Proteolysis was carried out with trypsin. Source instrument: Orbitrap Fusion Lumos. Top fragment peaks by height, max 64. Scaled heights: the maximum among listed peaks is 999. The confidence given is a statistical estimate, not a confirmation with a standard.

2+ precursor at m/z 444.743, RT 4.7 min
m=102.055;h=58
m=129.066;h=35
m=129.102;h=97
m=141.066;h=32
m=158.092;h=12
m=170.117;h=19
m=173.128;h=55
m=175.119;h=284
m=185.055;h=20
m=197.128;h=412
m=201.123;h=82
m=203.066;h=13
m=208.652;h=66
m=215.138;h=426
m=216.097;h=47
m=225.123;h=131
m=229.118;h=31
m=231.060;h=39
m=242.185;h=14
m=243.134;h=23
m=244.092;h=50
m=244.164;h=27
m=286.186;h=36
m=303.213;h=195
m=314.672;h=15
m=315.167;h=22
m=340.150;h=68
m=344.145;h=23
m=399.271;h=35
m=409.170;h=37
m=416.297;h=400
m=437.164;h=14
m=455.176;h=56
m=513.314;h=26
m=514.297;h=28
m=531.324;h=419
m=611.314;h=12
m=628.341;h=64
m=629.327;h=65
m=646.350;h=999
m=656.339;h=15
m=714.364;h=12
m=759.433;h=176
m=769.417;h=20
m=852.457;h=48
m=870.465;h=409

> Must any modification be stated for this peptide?
Nope.

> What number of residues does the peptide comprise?
Peptide length = 7 residues.

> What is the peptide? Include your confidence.
ELDDLKR (prob. 99%)

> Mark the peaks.
646.350: y5
215.138: a2
531.324: y4
416.297: y3
175.119: y1
303.213: y2
759.433: y6
225.123: b2-H2O
201.123: LD-CO internal
340.150: b3-H2O
629.327: y5-NH3
628.341: y5-H2O
102.055: a1
455.176: b4-H2O
231.060: DD internal
286.186: y2-NH3
399.271: y3-NH3
229.118: LD internal
514.297: y4-NH3
513.314: y4-H2O
243.134: b2
344.145: LDD internal
315.167: y5-NH3²⁺
314.672: y5-H2O²⁺
242.185: LK internal
203.066: DD-CO internal
158.092: y1-NH3
714.364: b6

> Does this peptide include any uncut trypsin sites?
No cut occurred after K6, so the count is 1.

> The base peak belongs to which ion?
m/z 646.350 is assigned as y5, that is, the last 5 residues (DDLKR), charge 1+.

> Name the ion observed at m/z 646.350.
The peak at m/z 646.350 belongs to y5, i.e. the last 5 residues (DDLKR), charge 1+.